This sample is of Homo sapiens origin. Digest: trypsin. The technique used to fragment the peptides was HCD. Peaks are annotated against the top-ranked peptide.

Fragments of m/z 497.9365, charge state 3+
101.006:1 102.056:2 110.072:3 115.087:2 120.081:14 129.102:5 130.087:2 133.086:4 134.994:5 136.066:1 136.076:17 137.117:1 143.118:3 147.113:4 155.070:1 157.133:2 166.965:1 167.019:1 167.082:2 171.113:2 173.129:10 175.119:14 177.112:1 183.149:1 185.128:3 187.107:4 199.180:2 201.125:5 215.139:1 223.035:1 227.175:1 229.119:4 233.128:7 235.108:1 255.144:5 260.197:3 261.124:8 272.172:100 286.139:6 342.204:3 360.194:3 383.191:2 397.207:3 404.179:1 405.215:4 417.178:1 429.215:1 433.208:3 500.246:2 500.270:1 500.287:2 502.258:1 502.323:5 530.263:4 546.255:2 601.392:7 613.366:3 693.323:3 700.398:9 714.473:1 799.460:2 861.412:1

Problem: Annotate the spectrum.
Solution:
120.081	imm(F)
136.076	imm(Y)
143.118	a2
171.113	b2
173.129	int(SI-CO)
175.119	y1
187.107	int(VS)
199.180	int(IL-CO)
201.125	int(SI)
227.175	int(IL)
229.119	int(LD)
233.128	int(PY-CO)
255.144	y2-NH3
261.124	int(PY)
272.172	y2
286.139	b3
342.204	int(ILD)
360.194	int(PYV)
405.215	a4
417.178	int(GDFP)
433.208	b4
500.287	y4
530.263	b5
613.366	y5
693.323	b6
700.398	y6
799.460	y7
861.412	b8-H2O

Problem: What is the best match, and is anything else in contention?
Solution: LGDFPYVSILDPR
ID confidence: 99%

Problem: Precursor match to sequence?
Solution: Since the calculated m/z is 497.9329, the error works out to +7.2 ppm.

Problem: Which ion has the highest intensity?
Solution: mz=272.172; ion=y2; description=the last 2 residues (PR), charge 1+